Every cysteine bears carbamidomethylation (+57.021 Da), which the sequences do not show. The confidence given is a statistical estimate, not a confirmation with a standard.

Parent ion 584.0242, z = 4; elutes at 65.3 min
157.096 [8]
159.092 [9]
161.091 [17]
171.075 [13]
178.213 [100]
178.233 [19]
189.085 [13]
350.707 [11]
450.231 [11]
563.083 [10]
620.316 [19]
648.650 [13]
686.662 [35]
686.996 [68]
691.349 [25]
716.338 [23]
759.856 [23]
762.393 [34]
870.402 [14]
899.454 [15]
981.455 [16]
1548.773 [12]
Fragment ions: 620.316 y6, 691.349 y7 +A, 762.393 y8 +A, 899.454 y9 +H, 450.231 y9++, 716.338 y13++, 759.856 y14++ +S, 686.662 y18+++, 189.085 b2 +TS, 171.075 b2-H2O, 161.091 a2, 159.092 W immonium, 686.996 y18+++ isotope
What it could be:
1. TSSPAEK[+114.0429]SCSVWHAASGLMGR [90%]
Modified residues: a diglycine remnant of ubiquitin on K7
Molecular formula: C96H153N31O33S2
Calculated monoisotopic mass: 2332.0688 Da
Precursor error: -0.5 ppm
Cleavages seen: 8 of 20
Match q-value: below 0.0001
Source protein: Synaptosomal-associated protein 47 (SNAP47, Q5SQN1)
Protein positions: 361-381
Species: Homo sapiens

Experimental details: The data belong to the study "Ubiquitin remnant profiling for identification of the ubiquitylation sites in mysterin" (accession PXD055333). The analysed material came from Homo sapiens. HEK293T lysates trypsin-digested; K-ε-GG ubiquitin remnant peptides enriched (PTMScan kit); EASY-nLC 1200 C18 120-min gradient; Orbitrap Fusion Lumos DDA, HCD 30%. Sample conditions: strain: HEK293T; material: cells; genotype: mysterin wild type overexpression; extract: K-ε-GG ubiquitin remnant peptide enrichment. Digest: trypsin. Instrument: Orbitrap Fusion Lumos (fragmentation by HCD).